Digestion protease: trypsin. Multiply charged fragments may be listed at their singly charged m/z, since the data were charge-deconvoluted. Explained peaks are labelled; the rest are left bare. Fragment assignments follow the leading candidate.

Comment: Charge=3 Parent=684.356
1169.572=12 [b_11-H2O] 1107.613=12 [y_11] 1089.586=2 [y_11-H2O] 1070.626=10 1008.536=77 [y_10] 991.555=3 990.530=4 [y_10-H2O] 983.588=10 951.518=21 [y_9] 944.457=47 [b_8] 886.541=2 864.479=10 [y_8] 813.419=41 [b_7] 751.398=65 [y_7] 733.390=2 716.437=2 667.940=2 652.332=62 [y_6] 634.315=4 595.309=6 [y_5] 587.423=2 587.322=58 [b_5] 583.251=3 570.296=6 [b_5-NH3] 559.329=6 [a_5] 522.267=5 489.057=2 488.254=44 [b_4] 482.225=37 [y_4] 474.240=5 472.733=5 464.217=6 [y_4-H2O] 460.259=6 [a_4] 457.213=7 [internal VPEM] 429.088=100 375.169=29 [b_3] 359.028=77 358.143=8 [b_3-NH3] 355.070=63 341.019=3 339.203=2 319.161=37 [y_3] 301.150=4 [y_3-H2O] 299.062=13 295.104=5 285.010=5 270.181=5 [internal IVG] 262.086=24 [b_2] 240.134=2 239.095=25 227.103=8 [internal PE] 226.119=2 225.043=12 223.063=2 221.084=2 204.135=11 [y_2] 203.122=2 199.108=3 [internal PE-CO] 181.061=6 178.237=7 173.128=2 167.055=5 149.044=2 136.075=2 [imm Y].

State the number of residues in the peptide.
The peptide is 19 residues long.

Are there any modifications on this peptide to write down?
Reportable modification: yes; oxidation on M2 and deamidation on N17.

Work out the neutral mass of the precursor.
Neutral mass: 2050.046 Da; formula: (m/z − 1.00728) × 3.

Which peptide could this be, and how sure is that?
NM[+15.9949]IIVPEMVGSIVGIYN[+0.9840]GK - firm, 99%

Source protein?
40S ribosomal protein S15 (LOC118274406, Q962R4, Spodoptera frugiperda), residues 84 to 102.

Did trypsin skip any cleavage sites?
No, none.

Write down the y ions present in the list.
y2, y3, y4, y5, y6, y7, y8, y9, y10 and y11.